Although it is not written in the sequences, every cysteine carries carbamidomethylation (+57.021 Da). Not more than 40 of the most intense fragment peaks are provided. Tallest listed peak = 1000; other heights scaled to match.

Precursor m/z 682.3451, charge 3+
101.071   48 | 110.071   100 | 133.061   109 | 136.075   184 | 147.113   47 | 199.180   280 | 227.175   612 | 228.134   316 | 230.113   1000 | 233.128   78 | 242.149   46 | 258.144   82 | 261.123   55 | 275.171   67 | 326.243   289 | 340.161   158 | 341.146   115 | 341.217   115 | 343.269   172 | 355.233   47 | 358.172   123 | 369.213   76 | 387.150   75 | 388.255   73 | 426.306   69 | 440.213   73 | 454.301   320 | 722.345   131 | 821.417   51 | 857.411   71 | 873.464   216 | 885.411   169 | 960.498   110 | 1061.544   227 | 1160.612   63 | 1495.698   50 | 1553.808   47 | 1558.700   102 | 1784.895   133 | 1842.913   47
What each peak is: 147.113 (y1); 275.171 (y2); 388.255 (y3); 873.464 (y8); 960.498 (y9); 1061.544 (y10); 1160.612 (y11); 1784.895 (y17); 261.123 (b2); 885.411 (b8); 722.345 (b14++); 1558.700 (b15); 258.144 (y2-NH3); 233.128 (a2); 857.411 (a8); 341.217 (int VIQ); 387.150 (int PSSD); 101.071 (Q immonium); 110.071 (H immonium); 136.075 (Y immonium)
Top candidate: YPTEGISHVTSPSSDVIQK - 99%
Mass error: +1.1 ppm | Share of listed intensity explained: 35% | Precursor neutral mass: 2044.013 Da

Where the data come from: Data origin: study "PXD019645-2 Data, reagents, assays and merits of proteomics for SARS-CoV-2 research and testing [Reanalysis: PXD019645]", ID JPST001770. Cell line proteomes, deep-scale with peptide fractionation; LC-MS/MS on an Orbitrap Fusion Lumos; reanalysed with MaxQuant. Protease for the digest: trypsin. Spectra were acquired on Orbitrap Fusion Lumos.